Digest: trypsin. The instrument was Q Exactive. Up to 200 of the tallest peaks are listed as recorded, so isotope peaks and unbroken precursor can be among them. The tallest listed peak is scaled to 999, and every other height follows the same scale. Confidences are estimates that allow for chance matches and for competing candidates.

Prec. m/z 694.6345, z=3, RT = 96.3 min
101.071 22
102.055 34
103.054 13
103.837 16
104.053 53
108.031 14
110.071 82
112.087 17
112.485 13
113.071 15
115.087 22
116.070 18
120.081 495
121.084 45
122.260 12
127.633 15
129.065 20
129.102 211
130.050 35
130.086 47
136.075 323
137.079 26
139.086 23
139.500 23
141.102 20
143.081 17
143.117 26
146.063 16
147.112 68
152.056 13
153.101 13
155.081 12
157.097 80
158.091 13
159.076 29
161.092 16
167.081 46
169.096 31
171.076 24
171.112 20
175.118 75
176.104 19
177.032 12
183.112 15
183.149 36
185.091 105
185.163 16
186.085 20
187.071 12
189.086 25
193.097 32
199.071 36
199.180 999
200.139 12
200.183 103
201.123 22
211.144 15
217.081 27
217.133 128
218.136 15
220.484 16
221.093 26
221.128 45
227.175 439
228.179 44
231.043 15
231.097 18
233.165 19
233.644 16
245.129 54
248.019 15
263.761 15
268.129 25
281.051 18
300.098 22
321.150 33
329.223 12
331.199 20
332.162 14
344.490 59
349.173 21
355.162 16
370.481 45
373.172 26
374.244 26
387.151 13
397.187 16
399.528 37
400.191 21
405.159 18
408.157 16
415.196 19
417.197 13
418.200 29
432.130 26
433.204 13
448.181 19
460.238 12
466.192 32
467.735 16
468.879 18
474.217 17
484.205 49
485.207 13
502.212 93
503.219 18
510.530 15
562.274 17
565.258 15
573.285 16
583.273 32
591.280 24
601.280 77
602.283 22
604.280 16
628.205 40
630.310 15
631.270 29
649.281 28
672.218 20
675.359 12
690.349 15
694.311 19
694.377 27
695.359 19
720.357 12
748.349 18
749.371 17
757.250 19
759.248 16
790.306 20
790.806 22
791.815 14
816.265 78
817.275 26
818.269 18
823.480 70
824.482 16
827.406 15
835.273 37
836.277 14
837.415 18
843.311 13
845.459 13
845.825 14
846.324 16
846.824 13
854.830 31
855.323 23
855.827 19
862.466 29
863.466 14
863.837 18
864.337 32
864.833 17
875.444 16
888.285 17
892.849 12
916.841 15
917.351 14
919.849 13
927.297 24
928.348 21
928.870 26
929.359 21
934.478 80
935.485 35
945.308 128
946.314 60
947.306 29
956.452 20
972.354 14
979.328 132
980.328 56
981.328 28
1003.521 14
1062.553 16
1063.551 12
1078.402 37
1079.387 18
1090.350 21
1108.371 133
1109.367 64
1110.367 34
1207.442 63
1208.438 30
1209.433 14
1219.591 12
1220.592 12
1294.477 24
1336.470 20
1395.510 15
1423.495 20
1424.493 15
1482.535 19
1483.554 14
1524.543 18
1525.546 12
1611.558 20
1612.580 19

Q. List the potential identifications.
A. IIFPSTSEVYGMC[Glutathione]SDK
Confidence: good, 90%

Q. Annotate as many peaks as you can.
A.
102.055 imm E
104.053 imm M
120.081 imm F
121.084 imm F isotope
129.102 y1-H2O
130.086 y1-NH3
136.075 imm Y
137.079 imm Y isotope
147.112 y1
157.097 int. PS-CO
161.092 int. ST-CO
167.081 int. PS-H2O
171.076 int. ST-H2O
185.091 int. PS
189.086 int. ST
193.097 int. YG-CO
199.071 int. SE-H2O
199.180 a2
200.183 a2 isotope
217.081 int. SE
217.133 int. FP-CO
218.136 int. FP-CO isotope
221.093 int. YG
227.175 b2
228.179 b2 isotope
245.129 int. FP
332.162 int. FPS
349.173 y3
373.172 int. PSTS
374.244 b3
405.159 int. STSE
417.197 int. TSEV
433.204 int. FPST
502.212 int. PSTSE
503.219 int. PSTSE isotope
601.280 int. PSTSEV
602.283 int. PSTSEV isotope
757.250 y4
845.825 y13-H2O++
846.324 y13-H2O++ isotope
846.824 y13-H2O++ 2nd isotope
854.830 y13++
875.444 b8
888.285 y5
919.849 y14-NH3++
927.297 y6-H2O
928.348 y14++
945.308 y6
946.314 y6 isotope
1090.350 y7-H2O
1108.371 y7
1109.367 y7 isotope
1110.367 y7 2nd isotope
1207.442 y8
1208.438 y8 isotope
1209.433 y8 2nd isotope
1336.470 y9
1423.495 y10
1424.493 y10 isotope
1524.543 y11
1525.546 y11 isotope

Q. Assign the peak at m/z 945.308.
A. The ion y6 gives the peak at m/z 945.308; it corresponds to the last 6 residues (GMCSDK), charge 1+.

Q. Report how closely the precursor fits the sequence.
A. +1.2 ppm, based on a calculated m/z of 694.6337.

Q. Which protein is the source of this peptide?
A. Bifunctional polymyxin resistance protein ArnA (arnA, Q8XDZ3, Escherichia coli), residues 427 to 442.